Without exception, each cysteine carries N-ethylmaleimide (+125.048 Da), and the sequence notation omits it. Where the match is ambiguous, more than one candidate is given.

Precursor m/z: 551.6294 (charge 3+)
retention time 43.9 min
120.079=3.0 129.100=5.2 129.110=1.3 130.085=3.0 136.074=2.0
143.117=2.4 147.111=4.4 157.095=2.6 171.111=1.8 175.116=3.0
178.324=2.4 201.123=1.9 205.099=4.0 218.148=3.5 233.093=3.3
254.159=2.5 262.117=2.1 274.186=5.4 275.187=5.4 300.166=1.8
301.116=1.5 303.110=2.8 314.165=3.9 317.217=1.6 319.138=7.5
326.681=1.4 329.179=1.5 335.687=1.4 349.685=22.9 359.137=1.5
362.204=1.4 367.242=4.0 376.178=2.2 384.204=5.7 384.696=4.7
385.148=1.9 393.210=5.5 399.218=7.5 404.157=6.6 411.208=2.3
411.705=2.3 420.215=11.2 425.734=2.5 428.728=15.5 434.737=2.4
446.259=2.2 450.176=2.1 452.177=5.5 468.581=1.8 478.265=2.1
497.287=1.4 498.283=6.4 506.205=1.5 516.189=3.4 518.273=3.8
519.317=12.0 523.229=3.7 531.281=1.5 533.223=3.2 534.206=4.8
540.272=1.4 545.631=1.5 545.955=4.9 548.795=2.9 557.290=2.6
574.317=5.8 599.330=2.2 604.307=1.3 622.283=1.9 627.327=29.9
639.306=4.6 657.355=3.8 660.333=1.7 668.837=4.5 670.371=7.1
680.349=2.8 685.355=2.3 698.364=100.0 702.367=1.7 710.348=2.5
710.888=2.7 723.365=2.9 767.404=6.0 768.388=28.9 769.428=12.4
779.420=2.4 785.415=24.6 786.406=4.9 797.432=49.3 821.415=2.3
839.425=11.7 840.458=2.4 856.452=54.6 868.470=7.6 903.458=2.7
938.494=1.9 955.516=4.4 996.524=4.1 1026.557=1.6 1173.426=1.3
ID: RPLMEAVAQT[Dehydrated]QEVAK
Confidence: 90%
Other contenders: n/a
Modified residues: dehydration on T10 | Molecular formula: C71H121N21O22S | Calculated monoisotopic mass: 1651.8716 Da | Mass error: -3.1 ppm | Bonds covered: 13 of 14 | Order not shown by the fragments: R1-P2
Marked peaks: y1-H2O 129.100; y1-NH3 130.085; int(AV-CO) 143.117; y1 147.111; int(AV) 171.111; y2-NH3 201.123; y2 218.148; b2 254.159; b5(2+) 314.165; y3 317.217; y6(2+) 329.179; b6(2+) 349.685; b3 367.242; y7-H2O(2+) 384.204; y7-NH3(2+) 384.696; y7(2+) 393.210; b7(2+) 399.218; y8-NH3(2+) 420.215; b8-H2O(2+) 425.734; y8(2+) 428.728; b8(2+) 434.737; y4 446.259; y9(2+) 478.265; b4 498.283; b10-H2O(2+) 531.281; precursor-H2O(3+) 545.631; precursor-NH3(3+) 545.955; y5-NH3 557.290; y5 574.317; a5 599.330; b11(2+) 604.307; b5 627.327; y6 657.355; b12-NH3(2+) 660.333; b12(2+) 668.837; a6 670.371; b6-H2O 680.349; b6 698.364; y7-H2O 767.404; y7-NH3 768.388; b7-H2O 779.420; y7 785.415; b7 797.432; y8-NH3 839.425; y8 856.452; b8 868.470; y9-NH3 938.494; y9 955.516; b9 996.524; y10 1026.557

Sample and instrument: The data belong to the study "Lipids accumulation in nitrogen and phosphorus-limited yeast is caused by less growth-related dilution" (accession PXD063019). Species listed for the study: Yarrowia lipolytica and Rhodotorula toruloides. Experimental condition: strain: IFO0880; material: cells; method: label-free data-dependent acquisition, Orbitrap Fusion Lumos. Proteolytic enzyme: trypsin. Fragmentation was done with HCD.